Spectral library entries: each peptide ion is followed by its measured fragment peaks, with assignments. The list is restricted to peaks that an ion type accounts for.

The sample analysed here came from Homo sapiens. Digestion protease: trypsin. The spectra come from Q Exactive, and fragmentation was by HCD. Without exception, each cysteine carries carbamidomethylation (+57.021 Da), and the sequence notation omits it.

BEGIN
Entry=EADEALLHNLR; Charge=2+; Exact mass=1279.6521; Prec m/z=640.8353
ProductMz    I            annotation
--------------------------------------
173.093      25           a2
175.120      24           y1
183.077      18           b2-H2O
187.072      7            AD internal
201.088      14           b2
245.077      36           DE internal
252.112      6            HN internal
288.204      10           y2
298.104      34           b3-H2O
316.115      47           b3
326.699      6            y5(2+)
383.241      6            y6(2+)
385.220      7            y3-NH3
387.151      8            ADEA internal
402.247      34           y3
418.759      9            y7(2+)
427.147      21           b4-H2O
445.158      8            b4
474.276      10           y8-H2O(2+)
483.282      8            y8(2+)
498.185      21           b5-H2O
516.195      11           b5
522.281      8            y4-NH3
539.307      100          y4
540.795      10           y9(2+)
576.315      6            y10(2+)
629.276      6            b6
631.829      16           precursor-H2O(2+)
652.391      96           y5
765.475      66           y6
836.512      51           y7
965.556      19           y8
1080.582     27           y9
END
Probability: 99%

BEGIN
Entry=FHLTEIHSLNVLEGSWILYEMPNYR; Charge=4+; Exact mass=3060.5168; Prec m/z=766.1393
ProductMz    I            annotation
--------------------------------------
136.076      39           Imm-Y
159.092      99           Imm-W
175.120      11           y1
212.103      8            PN internal
249.160      16           LY-CO internal
265.119      10           YE-CO internal
277.156      9            LY internal
285.135      46           b2
293.114      18           YE internal
398.220      18           b3
532.254      17           y4-NH3
549.280      100          y4
596.811      33           b10(2+)
646.345      51           b11(2+)
680.319      79           y5
702.886      25           b12(2+)
741.393      8            b6
795.920      22           b14(2+)
796.420      23           b14(2+) isotope
809.362      74           y6
830.430      50           b15-H2O(2+)
839.435      33           b15(2+)
923.471      14           b16-H2O(2+)
923.972      18           b16-H2O(2+) isotope
932.475      13           b16(2+)
972.427      100          y7
989.016      8            b17(2+)
989.523      11           b17(2+) isotope
1085.511     59           y8
1198.597     8            y9
1291.683     12           b11
1659.851     9            b15-H2O
END
Probability: 99%

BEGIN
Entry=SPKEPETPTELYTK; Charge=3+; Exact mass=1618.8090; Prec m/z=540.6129
ProductMz    I            annotation
--------------------------------------
129.103      100          y1-H2O
130.087      31           y1-NH3
136.076      66           Imm-Y
147.113      46           y1
157.098      31           b3(2+)
171.113      26           TP-CO internal
185.093      28           b2
199.108      31           TP internal
226.155      26           PK internal
227.102      22           EP internal
248.161      43           y2
258.146      22           KE internal
310.142      24           PET-H2O internal
313.188      27           b3
328.151      50           PET internal
411.226      45           y3
424.220      25           b4-H2O
426.231      77           y7(2+)
441.237      28           PTEL internal
442.231      92           b4
484.240      22           b9(2+)
524.312      37           y4
653.355      46           y5
668.328      60           b6
751.366      26           b7-H2O
754.401      79           y6
769.377      35           b7
833.443      21           y7-H2O
851.453      97           y7
END
Probability: 99%